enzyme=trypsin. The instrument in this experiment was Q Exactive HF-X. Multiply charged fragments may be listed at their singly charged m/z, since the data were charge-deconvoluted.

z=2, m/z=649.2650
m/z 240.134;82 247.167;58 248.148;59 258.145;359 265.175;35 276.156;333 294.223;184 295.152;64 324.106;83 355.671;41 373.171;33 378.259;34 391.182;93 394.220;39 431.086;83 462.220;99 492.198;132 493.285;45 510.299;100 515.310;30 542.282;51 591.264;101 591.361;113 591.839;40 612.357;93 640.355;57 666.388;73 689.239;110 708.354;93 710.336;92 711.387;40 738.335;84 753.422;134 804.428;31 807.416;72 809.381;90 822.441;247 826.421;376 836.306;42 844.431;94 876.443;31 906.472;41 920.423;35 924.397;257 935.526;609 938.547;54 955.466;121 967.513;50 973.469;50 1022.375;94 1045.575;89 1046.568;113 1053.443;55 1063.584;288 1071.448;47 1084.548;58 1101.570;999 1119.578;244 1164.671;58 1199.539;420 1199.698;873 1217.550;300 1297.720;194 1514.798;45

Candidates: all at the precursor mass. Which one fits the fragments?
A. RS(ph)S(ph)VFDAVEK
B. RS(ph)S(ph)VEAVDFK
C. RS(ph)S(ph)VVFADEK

C, RS(ph)S(ph)VVFADEK. The matched b and y ions number 5 for A, 3 for B and 9 for C.

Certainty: 0.99
Fragment annotation: 258.145 y2-H2O, 276.156 y2, 324.106 b2, 373.171 y3-H2O, 391.182 y3, 462.220 y4, 492.198 b4-H3PO4, 591.264 b5-H3PO4, 689.239 b5, 708.354 y6, 738.335 b6-H3PO4, 807.416 y7, 836.306 b6, 876.443 y8-H3PO4, 924.397 b8-H3PO4, 1022.375 b8, 1053.443 b9-H3PO4